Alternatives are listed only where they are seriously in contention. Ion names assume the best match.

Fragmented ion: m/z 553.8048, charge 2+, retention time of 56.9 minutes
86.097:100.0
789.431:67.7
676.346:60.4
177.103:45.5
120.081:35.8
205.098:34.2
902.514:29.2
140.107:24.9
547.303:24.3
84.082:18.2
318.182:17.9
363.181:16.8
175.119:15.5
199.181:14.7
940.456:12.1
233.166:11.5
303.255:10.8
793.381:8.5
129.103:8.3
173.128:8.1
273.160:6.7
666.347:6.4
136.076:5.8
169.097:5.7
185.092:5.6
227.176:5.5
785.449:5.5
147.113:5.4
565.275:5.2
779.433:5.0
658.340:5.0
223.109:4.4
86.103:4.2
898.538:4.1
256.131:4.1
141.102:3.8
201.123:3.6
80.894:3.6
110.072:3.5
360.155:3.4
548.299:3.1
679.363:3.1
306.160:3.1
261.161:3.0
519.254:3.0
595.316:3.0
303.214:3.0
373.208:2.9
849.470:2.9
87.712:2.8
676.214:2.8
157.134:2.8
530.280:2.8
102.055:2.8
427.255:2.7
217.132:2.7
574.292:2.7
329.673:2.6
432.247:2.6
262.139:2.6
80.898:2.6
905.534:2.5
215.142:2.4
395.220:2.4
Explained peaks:
- y1, 175.119
- y2, 306.160
- y3, 363.181
- y4, 547.303
- y5, 676.346
- y6, 789.431
- y6++, 395.220
- y7, 902.514
- b2, 205.098
- b3, 318.182
- y4-NH3, 530.280
- y5-H2O, 658.340
- y5-H2O++, 329.673
- a2, 177.103
- internal LL-CO, 199.181
- internal LL, 227.176
- internal FL-CO, 233.166
- internal FL, 261.161
- internal LEK[+56.0262], 427.255
- immonium L/I, 86.097
- immonium E, 102.055
- immonium F, 120.081
Call: GFLLEK[+56.0262]GMR
Probability: 0.90
Modifications: propionylation on K6
Monoisotopic mass: 1105.5954 Da
Precursor mass error: -0.3 ppm
Bond coverage: 7 of 8
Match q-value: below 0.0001
Protein: Glutaryl-CoA dehydrogenase, mitochondrial (GCDH, Q92947)
Protein positions: 235-243
Measured neutral mass: 1105.595 Da
Order not fixed by the main ion series: G1-F2

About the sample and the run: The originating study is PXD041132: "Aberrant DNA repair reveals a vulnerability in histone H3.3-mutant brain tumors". The biological source of the sample is Homo sapiens. The sample: strain: U2OS; material: cells (histone gel bands from total extract). Proteolysis: trypsin. Acquired on Q Exactive HF with HCD.